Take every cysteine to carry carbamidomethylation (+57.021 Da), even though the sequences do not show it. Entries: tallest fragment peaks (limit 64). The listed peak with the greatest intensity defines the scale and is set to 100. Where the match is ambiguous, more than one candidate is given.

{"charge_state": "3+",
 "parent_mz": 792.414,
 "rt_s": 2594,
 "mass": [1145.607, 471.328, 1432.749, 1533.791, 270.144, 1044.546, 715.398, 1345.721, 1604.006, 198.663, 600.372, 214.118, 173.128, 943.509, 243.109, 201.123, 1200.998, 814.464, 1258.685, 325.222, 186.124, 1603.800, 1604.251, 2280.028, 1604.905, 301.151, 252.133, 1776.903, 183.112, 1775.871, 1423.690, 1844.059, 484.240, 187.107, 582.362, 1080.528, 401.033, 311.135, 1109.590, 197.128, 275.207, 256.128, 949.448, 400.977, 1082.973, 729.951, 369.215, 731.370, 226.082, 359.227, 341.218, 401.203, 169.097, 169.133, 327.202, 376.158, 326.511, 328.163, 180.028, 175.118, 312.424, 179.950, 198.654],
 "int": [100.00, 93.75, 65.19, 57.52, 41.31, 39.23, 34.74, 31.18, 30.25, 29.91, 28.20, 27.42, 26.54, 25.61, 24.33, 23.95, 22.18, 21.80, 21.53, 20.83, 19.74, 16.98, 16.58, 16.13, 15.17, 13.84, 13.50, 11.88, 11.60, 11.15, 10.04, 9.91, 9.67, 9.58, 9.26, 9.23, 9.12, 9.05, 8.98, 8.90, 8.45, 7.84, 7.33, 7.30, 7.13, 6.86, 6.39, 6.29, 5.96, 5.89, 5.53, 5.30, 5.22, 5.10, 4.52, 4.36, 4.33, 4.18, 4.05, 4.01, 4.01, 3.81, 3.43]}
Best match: ISSVNVNQTSSLTTEVDEPVKK (very strong)
Chemical formula: C100H171N27O39 | Share of listed intensity explained: 65% | Neutral mass: 2374.220 Da
Interpreted peaks:
y2: 275.207
y4: 471.328
y5: 600.372
y6: 715.398
y7: 814.464
y8: 943.509
y9: 1044.546
y10: 1145.607
y11: 1258.685
y12: 1345.721
y14: 1533.791
b2: 201.123
b17: 1775.871
y5-H2O: 582.362
b2-H2O: 183.112
b3-H2O: 270.144
b4-H2O: 369.215
b5-NH3: 484.240
a2: 173.128
int(SV-H2O): 169.097
int(PV-CO): 169.133
int(VN-CO): 186.124
int(SV): 187.107
int(PV): 197.128
int(VN): 214.118
int(NQ): 243.109
int(SVN): 301.151
int(PVK): 325.222
int(NVN): 328.163

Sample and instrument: The biological source of the sample is Schistosoma mansoni. Reanalysis of shotgun proteomics data from dissected esophageal fragments of adult Schistosoma mansoni worms, aimed at characterising esophageal gland proteins (such as MEG proteins) as potential vaccine antigens. The original design compared esophageal fragments with the posterior male body as a reference proteome. Experimental condition: material: esophageal fragment of adult worm; time: adult, 45 days after mouse infection. Peptides were produced with trypsin as the protease. Mass spectrometer used: Q Exactive HF.